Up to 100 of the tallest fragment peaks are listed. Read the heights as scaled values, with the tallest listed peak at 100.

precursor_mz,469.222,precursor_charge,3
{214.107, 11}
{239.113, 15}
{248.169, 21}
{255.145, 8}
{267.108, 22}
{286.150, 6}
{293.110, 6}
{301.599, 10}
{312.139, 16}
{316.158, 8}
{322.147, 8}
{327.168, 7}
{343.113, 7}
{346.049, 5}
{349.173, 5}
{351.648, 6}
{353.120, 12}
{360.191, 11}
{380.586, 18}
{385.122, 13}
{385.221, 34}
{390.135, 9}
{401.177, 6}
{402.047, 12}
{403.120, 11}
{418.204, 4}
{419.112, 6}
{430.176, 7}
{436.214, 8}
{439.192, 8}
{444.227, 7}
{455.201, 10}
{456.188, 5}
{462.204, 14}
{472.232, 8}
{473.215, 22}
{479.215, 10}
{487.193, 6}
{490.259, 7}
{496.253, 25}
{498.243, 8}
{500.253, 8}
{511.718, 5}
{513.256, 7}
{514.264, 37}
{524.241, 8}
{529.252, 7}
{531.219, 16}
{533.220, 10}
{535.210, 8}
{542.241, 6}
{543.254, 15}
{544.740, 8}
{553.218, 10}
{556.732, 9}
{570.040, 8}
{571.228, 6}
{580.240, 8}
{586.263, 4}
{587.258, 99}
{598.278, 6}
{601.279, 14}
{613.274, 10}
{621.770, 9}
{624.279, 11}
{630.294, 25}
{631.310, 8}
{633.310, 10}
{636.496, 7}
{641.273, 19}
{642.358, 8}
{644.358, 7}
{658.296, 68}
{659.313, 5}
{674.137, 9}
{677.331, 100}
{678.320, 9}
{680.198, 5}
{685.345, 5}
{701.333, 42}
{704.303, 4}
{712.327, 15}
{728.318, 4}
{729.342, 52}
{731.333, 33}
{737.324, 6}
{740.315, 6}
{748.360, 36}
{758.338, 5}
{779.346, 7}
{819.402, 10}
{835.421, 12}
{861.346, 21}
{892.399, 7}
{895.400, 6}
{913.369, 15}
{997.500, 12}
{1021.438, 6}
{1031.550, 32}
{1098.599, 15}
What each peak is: y3 +HTK = 385.221 | y4 +E = 514.264 | y5 +Y = 677.331 | y6 +A = 748.360 | y7 +A = 819.402 | b3 +WRE = 472.232 | b4 +D = 587.258 | b5 +A = 658.296 | b7 +AY = 892.399 | b8 +E = 1021.438 | y4-H2O = 496.253 | y5-H2O = 659.313 | y6-NH3 = 731.333 | b3-NH3 = 455.201 | b5-NH3 = 641.273 | b10-NH3++ = 621.770 | int(HT) = 239.113 | int(EH) = 267.108 | int(RE) = 286.150 | int(RED) = 401.177 | int(YEH) = 430.176 | int(YEHT) = 531.219
Possible identities:
- WREDAAYEHTK (firm)
Modifications: none | Molecular formula: C62H88N18O20 | Calculated monoisotopic mass: 1404.6422 Da | Taxon: Flavobacterium johnsoniae | Precursor neutral mass: 1404.644 Da

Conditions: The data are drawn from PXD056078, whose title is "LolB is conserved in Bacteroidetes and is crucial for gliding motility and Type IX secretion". Biological source: Flavobacterium johnsoniae. Enzyme: trypsin. Measured on timsTOF Pro.